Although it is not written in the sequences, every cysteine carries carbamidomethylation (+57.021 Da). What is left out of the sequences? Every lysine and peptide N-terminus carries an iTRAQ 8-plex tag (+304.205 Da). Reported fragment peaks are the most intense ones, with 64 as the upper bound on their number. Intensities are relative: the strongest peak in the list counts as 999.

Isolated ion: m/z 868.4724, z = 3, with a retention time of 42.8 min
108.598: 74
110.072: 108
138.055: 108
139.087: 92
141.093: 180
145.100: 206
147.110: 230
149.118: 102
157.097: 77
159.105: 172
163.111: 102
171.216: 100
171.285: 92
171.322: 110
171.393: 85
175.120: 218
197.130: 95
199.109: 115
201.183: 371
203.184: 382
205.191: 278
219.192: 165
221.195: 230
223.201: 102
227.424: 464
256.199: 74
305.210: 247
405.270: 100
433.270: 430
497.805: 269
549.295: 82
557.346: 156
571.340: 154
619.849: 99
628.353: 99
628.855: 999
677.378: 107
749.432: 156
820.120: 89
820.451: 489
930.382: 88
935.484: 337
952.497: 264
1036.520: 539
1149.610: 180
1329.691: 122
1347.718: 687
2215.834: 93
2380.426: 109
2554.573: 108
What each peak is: 175.12 y1 +R, 549.30 y5, 820.45 y8 +ASL, 935.48 y9 +D, 1036.52 y10 +T, 1149.61 y11 +I, 1347.72 y13 +PT, 433.27 b1 +Q, 497.81 b3++ +KE, 571.34 b4++ +F, 628.86 b5++ +D, 677.38 b6++ +P, 1329.69 y13-H2O, 619.85 b5-H2O++, 405.27 a1, 199.11 PT internal, 305.21 cleaved tag
Candidate: QKEFDPTITDASLSLSSR, very strong
Monoisotopic mass: 2602.4064 Da
Backbone bonds with an ion: 11 of 17
Observed mass: 2602.395 Da

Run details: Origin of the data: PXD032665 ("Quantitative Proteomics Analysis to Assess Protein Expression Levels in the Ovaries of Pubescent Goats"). Taxon: Capra hircus. Sample details: strain: Anhui white goat; material: ovary; itraq mix: prepubertal and pubertal ovaries. Cleaved with trypsin. Instrument | Q Exactive HF.